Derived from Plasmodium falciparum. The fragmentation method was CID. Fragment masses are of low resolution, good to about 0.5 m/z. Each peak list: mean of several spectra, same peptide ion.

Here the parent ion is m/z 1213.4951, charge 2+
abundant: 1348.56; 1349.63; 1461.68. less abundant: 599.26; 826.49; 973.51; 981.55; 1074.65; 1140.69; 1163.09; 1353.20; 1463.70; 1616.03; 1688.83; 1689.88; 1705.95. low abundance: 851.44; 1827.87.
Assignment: YYT(ph)DDNILC(cam)NTFNLTC(cam)YR [low, 40%] / Y(ph)YTDDNILC(cam)NTFNLTC(cam)YR [very low, 25%] / YY(ph)TDDNILC(cam)NTFNLTC(cam)YR [very low, 25%]
Same sequence; the site is what is uncertain.
Fragment matches, assuming the first: {"y4": 599.26, "y6": 826.49, "y7": 973.51, "y8": 1074.65, "b9-H3PO4": 1140.69, "y10": 1348.56, "y10 M+1": 1349.63, "y11": 1461.68, "y13": 1688.83, "y13 M+1": 1689.88, "b14": 1827.87}